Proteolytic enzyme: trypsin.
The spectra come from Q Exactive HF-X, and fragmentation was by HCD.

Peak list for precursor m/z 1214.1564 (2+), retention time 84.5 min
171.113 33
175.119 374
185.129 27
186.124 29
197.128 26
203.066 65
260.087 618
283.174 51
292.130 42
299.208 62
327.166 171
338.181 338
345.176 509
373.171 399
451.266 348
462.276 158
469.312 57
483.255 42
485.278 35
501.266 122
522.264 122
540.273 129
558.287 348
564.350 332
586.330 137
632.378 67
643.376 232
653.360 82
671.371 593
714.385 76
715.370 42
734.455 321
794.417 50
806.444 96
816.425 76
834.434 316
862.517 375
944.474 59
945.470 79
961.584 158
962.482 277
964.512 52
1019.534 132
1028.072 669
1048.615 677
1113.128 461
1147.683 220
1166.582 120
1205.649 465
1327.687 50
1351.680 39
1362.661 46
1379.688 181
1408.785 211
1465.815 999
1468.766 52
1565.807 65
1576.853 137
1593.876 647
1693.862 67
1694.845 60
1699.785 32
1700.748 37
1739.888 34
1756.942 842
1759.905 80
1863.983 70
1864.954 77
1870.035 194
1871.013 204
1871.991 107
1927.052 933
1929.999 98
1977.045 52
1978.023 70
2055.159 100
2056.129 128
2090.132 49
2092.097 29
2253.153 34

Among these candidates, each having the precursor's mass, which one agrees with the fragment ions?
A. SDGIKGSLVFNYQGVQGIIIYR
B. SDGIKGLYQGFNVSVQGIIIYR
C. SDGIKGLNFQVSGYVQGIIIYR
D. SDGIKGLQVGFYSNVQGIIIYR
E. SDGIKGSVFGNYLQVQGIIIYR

Candidate B, SDGIKGLYQGFNVSVQGIIIYR. The matched b and y ions number 23 for A, 31 for B, 25 for C, 25 for D and 23 for E.

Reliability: confident, 99%
Peak assignments: internal GI (171.113); y1 (175.119); internal KG (186.124); b2 (203.066); b3 (260.087); internal YQ (292.130); internal GIK (299.208); y2 (338.181); a4 (345.176); b4 (373.171); y3 (451.266); b5-H2O (483.255); b5 (501.266); b6-H2O (540.273); b6 (558.287); y4 (564.350); a7 (643.376); b7-H2O (653.360); b7 (671.371); y6 (734.455); a8 (806.444); b8-H2O (816.425); b8 (834.434); y7 (862.517); b9-H2O (944.474); b9-NH3 (945.470); y8 (961.584); y18^2 (1028.072); y9 (1048.615); y20^2 (1113.128); y10 (1147.683); b11 (1166.582); parent-NH3^2 (1205.649); b13-NH3 (1362.661); b13 (1379.688); y12 (1408.785); y13 (1465.815); b15 (1565.807); y14-NH3 (1576.853); y14 (1593.876); b16 (1693.862); y15 (1756.942); y16 (1870.035); y17 (1927.052); b19 (1977.045); y18 (2055.159); b20 (2090.132)